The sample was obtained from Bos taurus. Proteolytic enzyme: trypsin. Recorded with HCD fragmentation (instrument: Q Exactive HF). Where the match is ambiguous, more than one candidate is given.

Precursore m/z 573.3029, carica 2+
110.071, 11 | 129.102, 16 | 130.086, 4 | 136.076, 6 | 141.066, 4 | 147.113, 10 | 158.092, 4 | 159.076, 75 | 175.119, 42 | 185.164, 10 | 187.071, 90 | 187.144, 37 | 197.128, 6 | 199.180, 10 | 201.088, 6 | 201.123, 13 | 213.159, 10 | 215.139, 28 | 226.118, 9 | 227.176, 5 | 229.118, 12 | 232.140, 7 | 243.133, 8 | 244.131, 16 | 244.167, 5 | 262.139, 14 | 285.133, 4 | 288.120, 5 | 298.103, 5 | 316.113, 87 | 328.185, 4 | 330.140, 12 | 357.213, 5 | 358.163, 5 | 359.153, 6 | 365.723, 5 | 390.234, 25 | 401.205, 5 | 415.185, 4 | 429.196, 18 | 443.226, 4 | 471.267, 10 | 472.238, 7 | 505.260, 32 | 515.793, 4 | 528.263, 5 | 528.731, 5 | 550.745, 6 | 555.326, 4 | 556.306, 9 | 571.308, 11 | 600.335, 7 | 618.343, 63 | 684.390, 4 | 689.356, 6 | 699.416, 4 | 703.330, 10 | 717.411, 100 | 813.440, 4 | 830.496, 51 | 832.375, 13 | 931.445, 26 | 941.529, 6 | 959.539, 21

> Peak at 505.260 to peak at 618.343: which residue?
Delta = 113.083; match: leucine or isoleucine (L/I) (residue mass 113.084).

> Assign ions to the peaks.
[(129.102, "y1-H2O"), (130.086, "y1-NH3"), (147.113, "y1"), (159.076, "a2"), (185.164, "int. IV-CO"), (187.071, "b2"), (201.088, "int. AE"), (201.123, "int. LD-CO"), (213.159, "int. IV"), (215.139, "int. EI-CO"), (229.118, "int. LD"), (243.133, "int. EI"), (244.131, "y2-H2O"), (262.139, "y2"), (288.120, "a3"), (298.103, "b3-H2O"), (316.113, "b3"), (328.185, "int. VLD"), (357.213, "int. LDK"), (359.153, "int. DKD"), (390.234, "y3"), (401.205, "a4"), (429.196, "b4"), (471.267, "y8-H2O^2+"), (472.238, "int. LDKD"), (505.260, "y4"), (515.793, "y9^2+"), (528.263, "b5"), (600.335, "y5-H2O"), (618.343, "y5"), (717.411, "y6"), (830.496, "y7"), (941.529, "y8-H2O"), (959.539, "y8")]

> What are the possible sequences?
DAEIVLDKDK (very strong)